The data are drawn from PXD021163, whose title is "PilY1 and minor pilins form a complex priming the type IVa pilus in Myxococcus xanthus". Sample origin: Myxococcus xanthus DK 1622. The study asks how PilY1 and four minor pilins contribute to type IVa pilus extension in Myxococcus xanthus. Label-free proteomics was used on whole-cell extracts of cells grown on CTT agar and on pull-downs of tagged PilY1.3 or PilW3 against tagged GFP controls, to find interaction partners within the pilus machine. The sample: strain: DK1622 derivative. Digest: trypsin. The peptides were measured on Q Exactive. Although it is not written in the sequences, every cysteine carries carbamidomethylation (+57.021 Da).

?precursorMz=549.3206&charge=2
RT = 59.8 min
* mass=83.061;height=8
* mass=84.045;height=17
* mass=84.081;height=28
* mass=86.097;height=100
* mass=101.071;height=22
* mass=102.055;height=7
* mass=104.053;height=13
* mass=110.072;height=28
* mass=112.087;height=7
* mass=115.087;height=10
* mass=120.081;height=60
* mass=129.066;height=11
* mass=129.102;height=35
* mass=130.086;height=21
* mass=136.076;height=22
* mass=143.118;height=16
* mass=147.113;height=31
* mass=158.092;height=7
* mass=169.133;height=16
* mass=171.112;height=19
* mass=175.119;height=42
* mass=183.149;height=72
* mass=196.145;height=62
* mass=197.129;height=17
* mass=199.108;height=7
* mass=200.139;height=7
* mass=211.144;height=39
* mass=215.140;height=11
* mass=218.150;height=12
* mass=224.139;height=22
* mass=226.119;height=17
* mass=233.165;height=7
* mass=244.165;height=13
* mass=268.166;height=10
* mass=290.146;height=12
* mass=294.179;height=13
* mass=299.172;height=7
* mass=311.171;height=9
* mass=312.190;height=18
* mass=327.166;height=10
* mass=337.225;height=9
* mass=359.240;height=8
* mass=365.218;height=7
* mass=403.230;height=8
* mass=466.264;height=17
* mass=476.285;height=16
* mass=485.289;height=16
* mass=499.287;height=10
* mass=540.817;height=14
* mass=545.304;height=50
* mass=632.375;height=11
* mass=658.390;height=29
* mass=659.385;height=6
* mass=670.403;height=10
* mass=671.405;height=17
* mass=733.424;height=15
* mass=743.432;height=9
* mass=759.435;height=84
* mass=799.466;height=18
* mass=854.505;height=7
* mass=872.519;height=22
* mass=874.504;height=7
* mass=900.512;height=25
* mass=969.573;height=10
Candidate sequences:
1. GAPLTLGELAR | 99%
PTMs: none
Theoretical neutral mass: 1096.6241 Da
Mass error: +2.4 ppm
Matched intensity: 38%
Backbone bonds with an ion: 7 of 10
From protein: UPF0301 protein MXAN_2022 (MXAN_2022, Q1DAS2)
Protein positions: 43-53
Observed mass: 1096.627 Da
Marked peaks:
* mass=83.061;height=8 (?)
* mass=84.045;height=17 (imm E-H2O)
* mass=84.081;height=28 (?)
* mass=86.097;height=100 (imm L/I)
* mass=101.071;height=22 (a2)
* mass=102.055;height=7 (imm E)
* mass=104.053;height=13 (?)
* mass=110.072;height=28 (?)
* mass=112.087;height=7 (imm R-NH3)
* mass=115.087;height=10 (?)
* mass=120.081;height=60 (?)
* mass=129.066;height=11 (b2)
* mass=129.102;height=35 (?)
* mass=130.086;height=21 (?)
* mass=136.076;height=22 (?)
* mass=143.118;height=16 (?)
* mass=147.113;height=31 (?)
* mass=158.092;height=7 (y1-NH3)
* mass=169.133;height=16 (?)
* mass=171.112;height=19 (?)
* mass=175.119;height=42 (y1)
* mass=183.149;height=72 (?)
* mass=196.145;height=62 (?)
* mass=197.129;height=17 (?)
* mass=199.108;height=7 (?)
* mass=200.139;height=7 (?)
* mass=211.144;height=39 (?)
* mass=215.140;height=11 (?)
* mass=218.150;height=12 (?)
* mass=224.139;height=22 (?)
* mass=226.119;height=17 (b3)
* mass=233.165;height=7 (?)
* mass=244.165;height=13 (?)
* mass=268.166;height=10 (?)
* mass=290.146;height=12 (?)
* mass=294.179;height=13 (PLT-H2O internal)
* mass=299.172;height=7 (?)
* mass=311.171;height=9 (?)
* mass=312.190;height=18 (PLT internal)
* mass=327.166;height=10 (?)
* mass=337.225;height=9 (?)
* mass=359.240;height=8 (y3)
* mass=365.218;height=7 (?)
* mass=403.230;height=8 (?)
* mass=466.264;height=17 (?)
* mass=476.285;height=16 (y9-H2O^2+)
* mass=485.289;height=16 (y9^2+)
* mass=499.287;height=10 (?)
* mass=540.817;height=14 (?)
* mass=545.304;height=50 (y5)
* mass=632.375;height=11 (?)
* mass=658.390;height=29 (y6)
* mass=659.385;height=6 (?)
* mass=670.403;height=10 (?)
* mass=671.405;height=17 (?)
* mass=733.424;height=15 (?)
* mass=743.432;height=9 (?)
* mass=759.435;height=84 (y7)
* mass=799.466;height=18 (?)
* mass=854.505;height=7 (y8-H2O)
* mass=872.519;height=22 (y8)
* mass=874.504;height=7 (?)
* mass=900.512;height=25 (?)
* mass=969.573;height=10 (y9)